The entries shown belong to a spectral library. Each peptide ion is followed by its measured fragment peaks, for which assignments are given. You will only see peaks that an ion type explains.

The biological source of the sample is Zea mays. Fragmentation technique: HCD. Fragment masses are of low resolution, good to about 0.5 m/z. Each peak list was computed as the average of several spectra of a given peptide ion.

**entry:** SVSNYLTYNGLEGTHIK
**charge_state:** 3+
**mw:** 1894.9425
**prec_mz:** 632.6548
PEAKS
397.33; 305 (y3+),
533.35; 141 (b5-H2O+),
555.42; 574 (y5+),
646.41; 332 (b6-H2O+),
684.48; 684 (y6+),
755.13; 751 (y13++),
797.56; 210 (y7+),
855.62; 309 (y15++),
968.60; 839 (y9+),
969.64; 262 (y9+ isotope),
1114.70; 166 (y10-NH3+),
1131.68; 694 (y10+),
1132.64; 252 (y10+ isotope),
1215.74; 207 (y11-NH3+),
1232.72; 1000 (y11+),
1233.71; 365 (y11+ isotope),
1345.79; 271 (y12+)
Conf.: 0.99

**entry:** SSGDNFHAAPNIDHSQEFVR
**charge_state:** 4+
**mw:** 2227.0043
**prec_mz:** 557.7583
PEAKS
374.27; 39 (y6-H2O++),
421.36; 177 (y3+),
452.01; 500 (y7++),
541.14; 497 (y14+++ or b11-H2O++),
590.30; 140 (b6-H2O+ or y15+++),
662.66; 306 (y11-H2O++),
678.48; 343 (y5+),
714.63; 771 (y19+++),
742.67; 685 (y13++),
747.52; 74 (y6-H2O+),
765.51; 1000 (y6+),
766.49; 361 (y6+ isotope),
902.54; 677 (y7+),
903.52; 288 (y7+ isotope),
1017.57; 521 (y8+),
1018.57; 237 (y8+ isotope),
1130.64; 117 (y9+),
1341.76; 200 (y11+),
1342.75; 105 (y11+ isotope)
Conf.: 0.99

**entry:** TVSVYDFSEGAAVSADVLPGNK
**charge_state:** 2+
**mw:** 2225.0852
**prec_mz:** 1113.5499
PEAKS
136.01; 119 (immonium Y),
173.18; 107 (a2+),
201.17; 118 (b2+),
261.24; 60 (y2+),
270.17; 177 (b3-H2O+),
288.18; 80 (b3+),
300.22; 36 (y3-H2O+),
318.27; 87 (y3+),
369.25; 127 (b4-H2O+),
370.12; 39 (b4-H2O+ isotope),
397.33; 72 (y4-H2O+),
398.26; 130 (y4-NH3+),
415.32; 1000 (y4+),
416.31; 229 (y4+ isotope),
510.43; 42 (y5-H2O+),
528.38; 180 (y5+),
529.42; 60 (y5+ isotope),
627.53; 77 (y6+),
637.45; 85 (a6+),
742.51; 45 (y7+),
784.45; 36 (a7+),
813.54; 74 (y8+),
814.71; 42 (y8+ isotope),
900.59; 203 (y9+),
901.59; 91 (y9+ isotope),
999.71; 85 (y10+),
1067.67; 77 (b10-H2O+),
1068.71; 47 (b10-H2O+ isotope),
1070.68; 163 (y11+),
1071.68; 63 (y11+ isotope),
1138.61; 44 (b11-H2O+),
1141.67; 60 (y12+),
1198.71; 156 (y13+),
1199.70; 90 (y13+ isotope),
1327.78; 68 (y14+),
1328.81; 43 (y14+ isotope),
1414.81; 89 (y15+),
1415.81; 94 (y15+ isotope),
1561.90; 47 (y16+),
1676.92; 49 (y17+)
Conf.: 0.99